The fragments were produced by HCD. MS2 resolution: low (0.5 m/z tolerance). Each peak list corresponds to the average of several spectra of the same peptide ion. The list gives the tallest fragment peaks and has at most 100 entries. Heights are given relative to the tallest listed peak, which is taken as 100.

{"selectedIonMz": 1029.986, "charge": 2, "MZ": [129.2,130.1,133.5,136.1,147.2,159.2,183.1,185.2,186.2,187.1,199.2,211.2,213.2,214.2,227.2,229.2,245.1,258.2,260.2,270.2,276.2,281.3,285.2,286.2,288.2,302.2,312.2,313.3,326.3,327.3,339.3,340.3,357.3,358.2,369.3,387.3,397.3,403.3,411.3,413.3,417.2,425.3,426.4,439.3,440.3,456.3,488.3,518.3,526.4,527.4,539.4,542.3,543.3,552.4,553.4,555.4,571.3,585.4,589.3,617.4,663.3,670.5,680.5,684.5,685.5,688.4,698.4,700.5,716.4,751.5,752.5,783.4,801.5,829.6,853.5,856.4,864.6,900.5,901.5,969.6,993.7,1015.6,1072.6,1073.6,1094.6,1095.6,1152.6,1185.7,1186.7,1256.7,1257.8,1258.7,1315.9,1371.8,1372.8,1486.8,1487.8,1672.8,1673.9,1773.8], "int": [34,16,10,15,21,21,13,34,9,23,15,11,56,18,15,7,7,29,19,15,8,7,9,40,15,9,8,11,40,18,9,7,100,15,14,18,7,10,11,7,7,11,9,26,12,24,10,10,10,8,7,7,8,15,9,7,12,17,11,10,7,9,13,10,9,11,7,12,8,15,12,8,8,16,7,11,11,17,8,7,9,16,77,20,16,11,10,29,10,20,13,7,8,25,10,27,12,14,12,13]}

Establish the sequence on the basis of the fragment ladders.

The neutral mass is 2057.957 Da for the 2+ precursor at m/z 1029.986.

Beginning at water plus a proton (19.018), read the y ions from the C-terminus:
y1 147.2: +128.2 = K/Q
y2 260.2: +113.0 = L/I
y3 357.3: +97.1 = P
y4 456.3: +99.0 = V
y5 585.4: +129.1 = E
y6 700.5: +115.1 = D
y7 829.6: +129.1 = E
y8 900.5: +70.9 = A
y9 1015.6: +115.1 = D
y10 1072.6: +57.0 = G
y11 1185.7: +113.1 = L/I
y12 1256.7: +71.0 = A
y13 1371.8: +115.1 = D
y14 1486.8: +115.0 = D
y15 1672.8: +186.0 = W
y16 1773.8: +101.0 = T
Whole peptide (MH+) minus the last y ion: 285.2 = possibly E + R, or V + W (order not shown)

Series: b; read from: N-terminus; start: a proton (1.007):
b2 286.2: +285.2 = possibly E + R, or V + W (order not shown)
b3 387.3: +101.1 = T
b5 688.4: +301.1 = possibly D + W (order not shown)

Reading, N- to C-terminus: <285.2>TWDDALGDAEDEVPL(K/Q) (unresolved stretches are given as masses). Any L could be I.

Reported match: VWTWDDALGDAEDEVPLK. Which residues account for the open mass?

VW accounts for the 285.2 gap (calc. 285.148).
Whole peptide: calculated 2057.958 Da, measured 2057.957.

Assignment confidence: almost certain
Peak annotations:
| m/z | ion |
|---|---|
| 147.2 | y1 |
| 260.2 | y2 |
| 357.3 | y3 |
| 456.3 | y4 |
| 585.4 | y5 |
| 700.5 | y6 |
| 829.6 | y7 |
| 900.5 | y8 |
| 1015.6 | y9 |
| 1072.6 | y10 |
| 1185.7 | y11 |
| 1256.7 | y12 |
| 1371.8 | y13 |
| 1486.8 | y14 |
| 1672.8 | y15 |
| 1773.8 | y16 |
| 286.2 | b2 |
| 387.3 | b3 |
| 688.4 | b5 |
| 129.2 | y1-H2O |
| 339.3 | y3-H2O |
| 439.3 | y4-NH3 |
| 369.3 | b3-H2O |
| 555.4 | b4-H2O |
| 670.5 | b5-H2O |
| 856.4 | b7-H2O |
| 969.6 | b8-H2O |
| 258.2 | a2 |
| 159.2 | Imm-W |
| 358.2 | y3 13C |
| 901.5 | y8 13C |
| 1073.6 | y10 13C |
| 1186.7 | y11 13C |
| 1257.8 | y12 13C |
| 1372.8 | y13 13C |
| 1487.8 | y14 13C |
| 1673.9 | y15 13C |